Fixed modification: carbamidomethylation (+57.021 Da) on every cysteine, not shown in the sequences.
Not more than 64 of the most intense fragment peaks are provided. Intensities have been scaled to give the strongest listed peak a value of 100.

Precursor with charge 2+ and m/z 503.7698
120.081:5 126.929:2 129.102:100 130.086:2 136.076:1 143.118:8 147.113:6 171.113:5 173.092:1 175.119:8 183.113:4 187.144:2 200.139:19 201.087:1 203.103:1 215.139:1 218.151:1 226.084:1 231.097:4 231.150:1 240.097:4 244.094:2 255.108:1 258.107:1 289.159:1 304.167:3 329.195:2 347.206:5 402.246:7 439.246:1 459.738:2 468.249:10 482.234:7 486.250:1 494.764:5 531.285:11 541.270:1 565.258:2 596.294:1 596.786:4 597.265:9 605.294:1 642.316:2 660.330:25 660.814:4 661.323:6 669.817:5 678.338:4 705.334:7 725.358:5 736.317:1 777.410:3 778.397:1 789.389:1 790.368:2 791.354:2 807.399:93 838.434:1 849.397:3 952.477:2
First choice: AKFEELNR
Probability correct: 0.99
Modifications: none
Molecular formula: C44H71N13O14
Monoisotopic mass: 1005.5243 Da
Precursor error: +0.7 ppm
Share of listed intensity explained: 48%
Backbone bonds with an ion: 7 of 7
What each peak is:
120.081 5 imm. F
126.929 2 ?
129.102 100 ?
130.086 2 ?
136.076 1 ?
143.118 8 ?
147.113 6 ?
171.113 5 ?
173.092 1 ?
175.119 8 y1
183.113 4 b2-NH3
187.144 2 ?
200.139 19 b2
201.087 1 ?
203.103 1 ?
215.139 1 ?
218.151 1 ?
226.084 1 ?
231.097 4 ?
231.150 1 ?
240.097 4 ?
244.094 2 ?
255.108 1 ?
258.107 1 ?
289.159 1 y2
304.167 3 ?
329.195 2 b3-H2O
347.206 5 b3
402.246 7 y3
439.246 1 ?
459.738 2 y7-NH3 2+
468.249 10 y7 2+
482.234 7 ?
486.250 1 ?
494.764 5 precursor-H2O 2+
531.285 11 y4
541.270 1 ?
565.258 2 ?
596.294 1 ?
596.786 4 ?
597.265 9 ?
605.294 1 b5
642.316 2 y5-H2O
660.330 25 y5
660.814 4 ?
661.323 6 ?
669.817 5 ?
678.338 4 ?
705.334 7 ?
725.358 5 ?
736.317 1 ?
777.410 3 ?
778.397 1 ?
789.389 1 y6-H2O
790.368 2 y6-NH3
791.354 2 ?
807.399 93 y6
838.434 1 ?
849.397 3 ?
952.477 2 ?

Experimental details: Protein digestion was performed with trypsin. Precursors were fragmented using HCD.